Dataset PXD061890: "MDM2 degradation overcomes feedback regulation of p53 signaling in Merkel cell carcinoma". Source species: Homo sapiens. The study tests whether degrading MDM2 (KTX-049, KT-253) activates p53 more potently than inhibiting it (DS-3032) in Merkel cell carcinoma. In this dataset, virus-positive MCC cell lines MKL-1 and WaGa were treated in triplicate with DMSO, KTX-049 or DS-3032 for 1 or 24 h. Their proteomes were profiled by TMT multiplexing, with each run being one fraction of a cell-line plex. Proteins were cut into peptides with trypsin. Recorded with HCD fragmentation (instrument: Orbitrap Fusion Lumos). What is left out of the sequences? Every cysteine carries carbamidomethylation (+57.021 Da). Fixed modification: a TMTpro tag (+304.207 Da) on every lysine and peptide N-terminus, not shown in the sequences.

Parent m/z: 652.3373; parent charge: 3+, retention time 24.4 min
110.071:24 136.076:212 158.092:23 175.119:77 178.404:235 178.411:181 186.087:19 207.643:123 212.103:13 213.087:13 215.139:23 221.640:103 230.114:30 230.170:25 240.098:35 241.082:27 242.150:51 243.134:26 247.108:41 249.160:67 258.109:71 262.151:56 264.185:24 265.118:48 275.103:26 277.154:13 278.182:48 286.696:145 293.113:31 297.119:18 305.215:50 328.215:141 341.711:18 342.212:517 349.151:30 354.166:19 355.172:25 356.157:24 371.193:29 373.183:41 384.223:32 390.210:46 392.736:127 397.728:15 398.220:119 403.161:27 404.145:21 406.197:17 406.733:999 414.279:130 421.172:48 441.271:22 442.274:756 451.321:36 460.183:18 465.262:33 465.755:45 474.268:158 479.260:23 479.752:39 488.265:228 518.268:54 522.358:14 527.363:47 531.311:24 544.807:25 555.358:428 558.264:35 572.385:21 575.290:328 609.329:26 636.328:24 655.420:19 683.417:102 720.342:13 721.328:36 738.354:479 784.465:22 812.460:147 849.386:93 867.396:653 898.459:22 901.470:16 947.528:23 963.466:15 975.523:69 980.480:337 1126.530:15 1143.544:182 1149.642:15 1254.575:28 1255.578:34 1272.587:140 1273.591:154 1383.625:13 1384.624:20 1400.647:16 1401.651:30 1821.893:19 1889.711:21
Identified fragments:
- 175.119: y1 +R
- 262.151: y2 +S
- 390.210: y3 +Q
- 518.268: y4 +Q
- 575.290: y5 +G
- 738.354: y6 +Y
- 867.396: y7 +E
- 980.480: y8 +I
- 1143.544: y9 +Y
- 1272.587: y10 +E
- 1400.647: y11 +Q
- 442.274: b1 +H
- 221.640: b1++
- 555.358: b2 +L
- 278.182: b2++
- 683.417: b3 +Q
- 342.212: b3++
- 812.460: b4 +E
- 406.733: b4++
- 975.523: b5 +Y
- 488.265: b5++
- 544.807: b6++ +I
- 609.329: b7++ +E
- 158.092: y1-NH3
- 373.183: y3-NH3
- 558.264: y5-NH3
- 720.342: y6-H2O
- 721.328: y6-NH3
- 849.386: y7-H2O
- 1254.575: y10-H2O
- 1383.625: y11-NH3
- 397.728: b4-H2O++
- 398.220: b4-NH3++
- 479.260: b5-H2O++
- 479.752: b5-NH3++
- 414.279: a1
- 527.363: a2
- 655.420: a3
- 784.465: a4
- 947.528: a5
- 186.087: internal GQ
- 215.139: internal IE-CO
- 230.114: internal QE-CO
- 240.098: internal QE-H2O
- 242.150: internal LQ
- 243.134: internal IE
- 249.160: internal YI-CO
- 258.109: internal QE
- 265.118: internal EY-CO
- 275.103: internal EY-H2O
- 277.154: internal YI
- 293.113: internal EY
- 349.151: internal YGQ
- 371.193: internal LQE
- 403.161: internal QEY-H2O
- 406.197: internal EYI
- 421.172: internal QEY
- 110.071: H immonium
- 136.076: Y immonium
- 305.215: cleaved tag
- 1255.578: y10-H2O 13C
- 1273.591: y10 13C
- 1384.624: y11-NH3 13C
Peptide matches:
#1 HLQEYIEYGQQSR	99%
Molecular formula: C80[13C]7H132N22[15N]2O27 | Monoisotopic mass: 1953.9869 Da | Precursor error: +1.6 ppm | Explained intensity: 81% | Bond coverage: 12 of 12 | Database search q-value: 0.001 | Taxon: Homo sapiens | Neutral mass: 1953.990 Da | Cleavage: one end was not made by the enzyme